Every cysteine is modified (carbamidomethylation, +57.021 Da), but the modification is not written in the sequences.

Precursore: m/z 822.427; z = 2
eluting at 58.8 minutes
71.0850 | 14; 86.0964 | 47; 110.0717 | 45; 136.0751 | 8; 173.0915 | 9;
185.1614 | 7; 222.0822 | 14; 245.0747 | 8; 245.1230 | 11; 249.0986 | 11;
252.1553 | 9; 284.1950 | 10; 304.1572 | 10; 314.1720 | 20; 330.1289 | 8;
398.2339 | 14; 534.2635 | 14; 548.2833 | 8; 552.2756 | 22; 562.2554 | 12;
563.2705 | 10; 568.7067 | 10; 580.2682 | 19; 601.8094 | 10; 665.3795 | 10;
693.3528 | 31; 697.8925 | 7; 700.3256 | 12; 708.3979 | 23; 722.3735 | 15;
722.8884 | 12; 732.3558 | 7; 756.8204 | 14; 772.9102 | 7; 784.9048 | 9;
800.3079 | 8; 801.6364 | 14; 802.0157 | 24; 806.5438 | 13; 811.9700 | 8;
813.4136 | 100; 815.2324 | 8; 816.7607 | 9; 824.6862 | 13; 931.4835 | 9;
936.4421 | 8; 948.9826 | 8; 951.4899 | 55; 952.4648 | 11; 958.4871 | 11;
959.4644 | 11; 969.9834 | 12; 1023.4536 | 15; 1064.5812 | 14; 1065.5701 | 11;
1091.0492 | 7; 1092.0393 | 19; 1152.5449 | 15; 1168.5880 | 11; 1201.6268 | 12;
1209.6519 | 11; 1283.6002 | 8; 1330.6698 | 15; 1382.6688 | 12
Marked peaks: 813.4136 p-H2O++; 951.4899 y9; 86.0964 imm L/I; 110.0717 imm H; 693.3528 b6; 708.3979 y6; 552.2756 a5; 314.1720 b3; 580.2682 b5; 722.3735 y13++; 1152.5449 b11-H2O; 1330.6698 y12; 1064.5812 y10; 1382.6688 b13; 1201.6268 y11; 562.2554 b5-H2O; 245.1230 y2-NH3; 173.0915 a2; 936.4421 b9; 732.3558 b7-H2O
Best hit: EAIEHLGADSFLVSR
Reliability: 0.99
Cleavages seen: 7 of 14
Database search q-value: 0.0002
Residues the ladder does not order: E1-A2, G7-D9, S10-V13, S14-R15

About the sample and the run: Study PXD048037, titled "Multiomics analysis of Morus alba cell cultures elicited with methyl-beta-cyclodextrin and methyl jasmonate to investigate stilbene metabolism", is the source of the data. Origin (species): Morus alba. enzyme=trypsin. Instrument: 6550 iFunnel Q-TOF LC/MS; fragmentation: CID.